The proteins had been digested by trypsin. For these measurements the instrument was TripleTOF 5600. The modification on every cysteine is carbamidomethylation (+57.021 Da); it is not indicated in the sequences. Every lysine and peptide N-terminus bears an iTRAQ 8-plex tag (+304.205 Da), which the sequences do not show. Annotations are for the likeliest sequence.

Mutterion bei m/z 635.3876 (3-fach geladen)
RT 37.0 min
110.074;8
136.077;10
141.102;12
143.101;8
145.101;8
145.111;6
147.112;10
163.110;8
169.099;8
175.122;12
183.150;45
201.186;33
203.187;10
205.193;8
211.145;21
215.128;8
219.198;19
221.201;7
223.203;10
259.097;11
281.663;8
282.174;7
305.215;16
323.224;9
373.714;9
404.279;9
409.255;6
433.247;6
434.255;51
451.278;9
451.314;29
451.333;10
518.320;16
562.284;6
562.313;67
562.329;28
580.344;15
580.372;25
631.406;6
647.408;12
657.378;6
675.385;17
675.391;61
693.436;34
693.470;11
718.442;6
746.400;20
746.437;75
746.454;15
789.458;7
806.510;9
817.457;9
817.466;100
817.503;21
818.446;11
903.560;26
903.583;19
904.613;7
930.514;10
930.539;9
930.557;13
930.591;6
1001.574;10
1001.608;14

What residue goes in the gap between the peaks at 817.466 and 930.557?
The spacing of 113.091 matches leucine or isoleucine (L/I), whose residue mass is 113.084.

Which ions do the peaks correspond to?
y1: 451.314
y2: 580.372
y3: 693.436
y5: 903.583
b1: 434.255
b2: 562.313
b3: 675.391
b4: 746.437
b5: 817.466
b6: 930.557
b7: 1001.608
y2-NH3 2+: 282.174
b3-H2O: 657.378
a3: 647.408
a4: 718.442
internal-PI-CO: 183.150
internal-PI: 211.145
whole tag: 305.215

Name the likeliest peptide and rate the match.
EQLAAIAPILEK - confident, 99%

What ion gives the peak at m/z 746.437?
The signal at m/z 746.437 is annotated b4: the first 4 residues (EQLA), charge 1+.

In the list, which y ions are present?
y1, y2, y3 and y5.